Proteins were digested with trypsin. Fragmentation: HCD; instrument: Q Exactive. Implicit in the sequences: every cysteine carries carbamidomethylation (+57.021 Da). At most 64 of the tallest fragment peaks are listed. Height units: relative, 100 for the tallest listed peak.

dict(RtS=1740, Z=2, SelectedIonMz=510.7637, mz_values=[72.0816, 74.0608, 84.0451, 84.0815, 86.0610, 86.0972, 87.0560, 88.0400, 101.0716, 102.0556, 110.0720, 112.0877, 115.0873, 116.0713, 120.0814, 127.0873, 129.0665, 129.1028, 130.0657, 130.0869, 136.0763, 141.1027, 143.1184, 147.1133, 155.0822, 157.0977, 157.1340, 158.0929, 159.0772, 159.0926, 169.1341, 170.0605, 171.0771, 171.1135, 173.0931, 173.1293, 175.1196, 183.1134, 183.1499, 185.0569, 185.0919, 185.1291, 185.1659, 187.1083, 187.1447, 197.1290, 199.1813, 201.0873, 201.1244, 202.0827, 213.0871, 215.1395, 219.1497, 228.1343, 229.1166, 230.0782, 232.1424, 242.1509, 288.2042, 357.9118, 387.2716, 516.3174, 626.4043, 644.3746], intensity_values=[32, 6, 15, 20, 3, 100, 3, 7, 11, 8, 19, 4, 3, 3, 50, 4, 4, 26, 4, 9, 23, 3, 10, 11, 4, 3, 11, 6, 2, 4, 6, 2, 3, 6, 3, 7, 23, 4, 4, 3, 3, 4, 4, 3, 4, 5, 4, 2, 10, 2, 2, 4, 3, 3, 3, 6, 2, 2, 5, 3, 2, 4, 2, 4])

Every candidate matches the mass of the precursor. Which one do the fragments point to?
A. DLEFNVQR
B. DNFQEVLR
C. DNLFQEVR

B
The counts of b and y ions that match are 2 for A, 6 for B and 2 for C.

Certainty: 0.99
What each peak is: 175.1196 (y1), 288.2042 (y2), 387.2716 (y3), 516.3174 (y4), 644.3746 (y5), 230.0782 (b2), 158.0929 (y1-NH3), 88.0400 (a1), 202.0827 (a2), 72.0816 (V immonium), 84.0451 (E-H2O immonium), 86.0972 (L/I immonium), 87.0560 (N immonium), 101.0716 (Q immonium), 102.0556 (E immonium), 112.0877 (R-NH3 immonium), 120.0814 (F immonium)